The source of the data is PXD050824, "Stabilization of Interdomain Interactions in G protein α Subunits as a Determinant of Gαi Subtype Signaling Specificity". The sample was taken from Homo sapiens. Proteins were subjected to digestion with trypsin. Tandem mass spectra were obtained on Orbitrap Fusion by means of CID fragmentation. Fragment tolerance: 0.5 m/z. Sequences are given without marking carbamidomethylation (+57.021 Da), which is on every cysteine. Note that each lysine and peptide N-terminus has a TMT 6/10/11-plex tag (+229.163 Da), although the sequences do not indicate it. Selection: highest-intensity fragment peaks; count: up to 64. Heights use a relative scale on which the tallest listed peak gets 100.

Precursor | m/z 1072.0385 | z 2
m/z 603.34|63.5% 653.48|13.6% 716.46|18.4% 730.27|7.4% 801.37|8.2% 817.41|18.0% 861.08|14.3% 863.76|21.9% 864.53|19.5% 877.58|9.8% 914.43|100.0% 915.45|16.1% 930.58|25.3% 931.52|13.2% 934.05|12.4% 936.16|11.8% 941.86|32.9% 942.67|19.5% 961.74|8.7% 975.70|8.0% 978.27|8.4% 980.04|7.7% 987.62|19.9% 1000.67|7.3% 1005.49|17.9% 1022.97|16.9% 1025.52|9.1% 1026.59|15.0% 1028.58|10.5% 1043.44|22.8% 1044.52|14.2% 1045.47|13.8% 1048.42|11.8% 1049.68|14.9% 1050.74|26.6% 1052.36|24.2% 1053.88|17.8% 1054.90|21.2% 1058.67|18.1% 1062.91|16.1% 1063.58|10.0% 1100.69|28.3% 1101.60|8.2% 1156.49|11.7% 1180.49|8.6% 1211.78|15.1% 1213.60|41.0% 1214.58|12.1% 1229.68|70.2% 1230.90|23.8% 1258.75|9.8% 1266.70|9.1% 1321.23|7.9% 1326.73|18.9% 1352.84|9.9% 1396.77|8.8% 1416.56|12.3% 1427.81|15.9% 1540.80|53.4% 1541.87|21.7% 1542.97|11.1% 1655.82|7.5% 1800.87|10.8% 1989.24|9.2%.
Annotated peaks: y6 at 730.27, y8 at 914.43, y9 at 1043.44, y10 at 1156.49, y11 at 1213.60, y13 at 1427.81, y14 at 1540.80, y15 at 1655.82, b5 at 603.34, b6 at 716.46, b8 at 930.58, b9 at 987.62, b10 at 1100.69, b11 at 1229.68, b16 at 1800.87, y9-H2O at 1025.52, y7 or b7 at 817.41, y12 or b12 at 1326.73, p-H2O^2 at 1062.91, y8 iso1 at 915.45, b8 iso1 at 931.52, y9 iso1 at 1044.52, b10 iso1 at 1101.60, y11 iso1 at 1214.58, y14 iso1 at 1541.87
Match: SGGGDLTLGLEPSEEEAPR - high, 99%
PTMs: only the fixed ones
Elemental formula: C87[13C]4H148N23[15N]O35
Theoretical neutral mass: 2142.0643 Da
Precursor mass error: -0.9 ppm
Intensity explained: 54%
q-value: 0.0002
Protein: Receptor tyrosine-protein kinase erbB-2 (ERBB2, P04626)
Taxon: Homo sapiens
Observed mass: 2142.062 Da
Residues whose order the peaks leave open: S1-G4, T7-L8, P12-S13, A17-R19